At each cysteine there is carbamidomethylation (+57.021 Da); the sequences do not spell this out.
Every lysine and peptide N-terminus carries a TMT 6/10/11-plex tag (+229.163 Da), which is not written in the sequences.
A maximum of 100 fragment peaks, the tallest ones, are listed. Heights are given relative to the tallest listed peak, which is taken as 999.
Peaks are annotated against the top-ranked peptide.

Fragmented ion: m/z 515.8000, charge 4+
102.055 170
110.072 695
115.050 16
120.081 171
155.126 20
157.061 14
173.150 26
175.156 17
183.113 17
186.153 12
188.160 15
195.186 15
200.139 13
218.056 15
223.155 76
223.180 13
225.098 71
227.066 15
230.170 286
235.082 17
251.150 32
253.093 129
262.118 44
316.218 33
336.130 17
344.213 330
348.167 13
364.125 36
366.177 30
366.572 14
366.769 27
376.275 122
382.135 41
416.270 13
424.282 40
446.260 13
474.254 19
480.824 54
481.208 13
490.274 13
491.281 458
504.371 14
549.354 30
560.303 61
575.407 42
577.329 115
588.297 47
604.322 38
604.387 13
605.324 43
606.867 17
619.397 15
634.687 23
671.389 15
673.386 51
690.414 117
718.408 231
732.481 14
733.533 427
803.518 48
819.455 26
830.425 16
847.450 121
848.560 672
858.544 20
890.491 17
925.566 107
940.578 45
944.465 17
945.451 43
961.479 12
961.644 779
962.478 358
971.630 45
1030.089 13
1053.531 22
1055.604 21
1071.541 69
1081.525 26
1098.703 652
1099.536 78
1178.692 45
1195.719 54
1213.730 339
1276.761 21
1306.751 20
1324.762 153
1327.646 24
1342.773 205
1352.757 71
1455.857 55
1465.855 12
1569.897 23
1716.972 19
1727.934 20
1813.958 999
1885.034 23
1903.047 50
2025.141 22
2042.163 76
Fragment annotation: imm. E 102.055, imm. H 110.072, imm. F 120.081, int HI-28 223.155, int DH-28 225.098, whole tag 230.170, int HI 251.150, int DH 253.093, int FN 262.118, a1 316.218, b1 344.213, int EDH-18 364.125, int DHI 366.177, y1 376.275, int EDH 382.135, y3-17^2 416.270, b2-17 474.254, b2 491.281, a3 577.329, b3-17 588.297, b3 605.324, a4 690.414, b4 718.408, y2 733.533, a5 819.455, b5-17 830.425, b5 847.450, y3 848.560, b6-18 944.465, b6-17 945.451, y4 961.644, b6 962.478, a7 1071.541, b7-18 1081.525, y5 1098.703, b7 1099.536, y6-18 1195.719, y6 1213.730, y7-18 1324.762, b9 1327.646, y7 1342.773, y8 1455.857, y9 1569.897, y10 1716.972
Sequence: NFNIEDHIDKK (prob. 99%)
Modifications: only the fixed ones | Calculated monoisotopic mass: 2059.1671 Da | Precursor error: +1.9 ppm | Bonds covered: 10 of 10 | Measured neutral mass: 2059.171 Da

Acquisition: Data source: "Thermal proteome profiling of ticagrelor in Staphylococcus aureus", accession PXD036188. The sample was prepared from Staphylococcus aureus. Two-dimensional thermal proteome profiling (temperature and ticagrelor concentration) was used to find proteins whose stability or abundance changes when Staphylococcus aureus lysate or live cells are exposed to the antiplatelet drug ticagrelor. This was part of a study of drug combinations in Gram-positive bacteria, where ticagrelor synergised with cationic antibiotics. Conditions of this sample: tmt mix: ticagrelor doses and temperatures (2D thermal proteome profiling). Digestion: trypsin. The instrument was Q Exactive.